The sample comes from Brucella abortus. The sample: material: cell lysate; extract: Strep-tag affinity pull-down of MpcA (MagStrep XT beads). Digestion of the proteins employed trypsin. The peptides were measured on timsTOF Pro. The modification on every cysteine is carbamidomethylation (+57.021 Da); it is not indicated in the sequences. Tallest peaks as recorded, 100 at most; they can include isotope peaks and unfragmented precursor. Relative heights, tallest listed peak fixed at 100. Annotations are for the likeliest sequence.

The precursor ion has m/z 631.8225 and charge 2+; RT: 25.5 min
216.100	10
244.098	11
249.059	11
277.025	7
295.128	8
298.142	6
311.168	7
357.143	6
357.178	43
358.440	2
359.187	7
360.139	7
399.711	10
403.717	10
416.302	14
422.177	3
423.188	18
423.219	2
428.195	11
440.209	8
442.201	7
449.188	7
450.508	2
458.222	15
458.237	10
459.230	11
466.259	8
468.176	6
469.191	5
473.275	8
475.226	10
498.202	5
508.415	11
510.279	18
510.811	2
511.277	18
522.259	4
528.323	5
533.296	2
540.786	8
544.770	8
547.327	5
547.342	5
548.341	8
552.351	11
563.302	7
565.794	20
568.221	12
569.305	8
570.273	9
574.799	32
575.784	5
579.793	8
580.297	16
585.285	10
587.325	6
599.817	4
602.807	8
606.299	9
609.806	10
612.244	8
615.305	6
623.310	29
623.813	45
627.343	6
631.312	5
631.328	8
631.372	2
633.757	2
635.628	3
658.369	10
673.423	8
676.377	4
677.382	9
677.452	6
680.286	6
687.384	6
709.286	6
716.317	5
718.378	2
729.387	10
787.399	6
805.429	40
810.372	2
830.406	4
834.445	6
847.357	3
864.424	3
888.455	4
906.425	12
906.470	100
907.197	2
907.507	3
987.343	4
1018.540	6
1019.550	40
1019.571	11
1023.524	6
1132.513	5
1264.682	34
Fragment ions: 416.30: y3 | 547.34: y4 | 676.38: y5 | 805.43: y6 | 906.47: y7 | 1019.55: y8 | 510.28: y8++ | 574.80: y9++ | 244.10: b2 | 357.18: b3 | 458.22: b4 | 716.32: b6 | 847.36: b7 | 544.77: b9++ | 658.37: y5-H2O | 787.40: y6-H2O | 888.46: y7-H2O | 565.79: y9-H2O++ | 440.21: b4-H2O | 216.10: a2 | 623.31: precursor-NH3++ | 360.14: internal TEE | 623.81: precursor-NH3++ 13C
Proposed sequence: NELTEEMLKR
P(correct): 99%
Other contenders: none in contention
Modified residues: none | Molecular formula: C52H91N15O19S | Mass error: -2.5 ppm | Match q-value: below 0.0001 | Species: Brucella abortus | Measured neutral mass: 1261.630 Da | Stretches of unproven order: L8-K9